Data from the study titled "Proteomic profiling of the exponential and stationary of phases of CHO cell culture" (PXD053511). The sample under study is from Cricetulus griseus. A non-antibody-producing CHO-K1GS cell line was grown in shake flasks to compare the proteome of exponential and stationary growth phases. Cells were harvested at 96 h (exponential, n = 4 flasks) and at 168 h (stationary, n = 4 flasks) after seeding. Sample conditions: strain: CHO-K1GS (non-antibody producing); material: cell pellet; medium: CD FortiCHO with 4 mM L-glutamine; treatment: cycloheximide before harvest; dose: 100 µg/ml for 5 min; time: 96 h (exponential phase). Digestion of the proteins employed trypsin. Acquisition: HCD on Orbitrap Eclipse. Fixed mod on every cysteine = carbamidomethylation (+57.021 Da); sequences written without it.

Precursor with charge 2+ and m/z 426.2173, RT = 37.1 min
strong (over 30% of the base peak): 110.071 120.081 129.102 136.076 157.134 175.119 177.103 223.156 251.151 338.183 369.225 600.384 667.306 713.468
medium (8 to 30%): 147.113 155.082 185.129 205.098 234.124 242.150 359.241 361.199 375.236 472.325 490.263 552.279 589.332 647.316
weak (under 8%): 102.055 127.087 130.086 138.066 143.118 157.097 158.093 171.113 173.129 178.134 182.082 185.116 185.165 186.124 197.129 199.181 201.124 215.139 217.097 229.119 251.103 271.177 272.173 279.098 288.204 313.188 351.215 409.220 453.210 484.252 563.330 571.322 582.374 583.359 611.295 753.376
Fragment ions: y1 at 175.12; y2 at 338.18; y3 at 453.21; y4 at 552.28; y5 at 667.31; b2 at 185.13; y1-NH3 at 158.09; a2 at 157.13; imm(Y) at 136.08
Rank 1: ALDVDYR
Confidence: firm
Not ruled out: none
Elemental formula: C37H58N10O13
Precursor mass error: +1.8 ppm
Share of listed intensity explained: 23%
Bond coverage: 5 of 6
Source protein: Crooked neck-like protein 1 (Crnkl1, G3GVV2)
Residues: 107-113
Precursor neutral mass: 850.420 Da
Residues whose order the peaks leave open: A1-L2